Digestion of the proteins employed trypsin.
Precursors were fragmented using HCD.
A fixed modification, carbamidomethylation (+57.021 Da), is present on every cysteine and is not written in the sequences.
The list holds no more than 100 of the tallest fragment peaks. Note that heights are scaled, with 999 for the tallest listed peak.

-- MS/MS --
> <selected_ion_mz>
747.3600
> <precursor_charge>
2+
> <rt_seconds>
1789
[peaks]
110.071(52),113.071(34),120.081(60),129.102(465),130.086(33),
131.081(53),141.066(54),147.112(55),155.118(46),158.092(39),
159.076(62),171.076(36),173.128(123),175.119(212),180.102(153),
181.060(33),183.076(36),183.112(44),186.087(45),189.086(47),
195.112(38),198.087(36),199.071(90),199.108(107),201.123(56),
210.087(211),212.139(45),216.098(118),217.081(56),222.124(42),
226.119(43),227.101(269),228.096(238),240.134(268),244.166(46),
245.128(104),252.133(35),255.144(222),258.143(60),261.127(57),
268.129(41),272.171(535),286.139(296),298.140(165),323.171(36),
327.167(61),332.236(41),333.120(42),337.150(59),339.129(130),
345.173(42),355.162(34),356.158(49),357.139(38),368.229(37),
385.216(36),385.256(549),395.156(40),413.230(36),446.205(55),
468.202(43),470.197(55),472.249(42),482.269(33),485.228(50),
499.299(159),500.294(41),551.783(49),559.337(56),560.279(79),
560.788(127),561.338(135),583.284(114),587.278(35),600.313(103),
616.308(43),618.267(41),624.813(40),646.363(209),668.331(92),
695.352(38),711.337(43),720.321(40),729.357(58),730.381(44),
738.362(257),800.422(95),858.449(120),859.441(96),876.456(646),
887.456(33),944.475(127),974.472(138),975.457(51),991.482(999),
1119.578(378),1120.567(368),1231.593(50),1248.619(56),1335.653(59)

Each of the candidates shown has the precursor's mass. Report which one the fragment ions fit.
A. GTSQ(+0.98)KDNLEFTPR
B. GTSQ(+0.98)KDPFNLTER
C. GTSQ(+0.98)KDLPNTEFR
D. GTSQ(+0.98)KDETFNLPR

D: GTSQ(+0.98)KDETFNLPR. A count of matched b and y ions gives 11 for A, 10 for B, 10 for C and 14 for D.

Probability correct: 99%
Ion assignments: y8 (991.482), y7 (876.456), y3 (385.256), y2 (272.171), y9 (1119.578), prec-H2O++ (738.362), b3-H2O (228.096), y2-NH3 (255.144), y1 (175.119), y5 (646.363), y4 (499.299), y7-H2O (858.449), y11++ (668.331), internal SQ(+0.98)-H2O (199.071), b2 (159.076), internal Q(+0.98)K (258.143), immonium F (120.081), y11 (1335.653), y10 (1248.619), internal SQ(+0.98) (217.081), b2-H2O (141.066), a2 (131.081), y10-NH3 (1231.593), y9-NH3++ (551.783), internal TS (189.086), y6-NH3 (730.381), b6 (618.267), y10++ (624.813), y1-NH3 (158.092), b4-H2O (357.139), y3-NH3 (368.229), internal TS-H2O (171.076), y4-NH3 (482.269)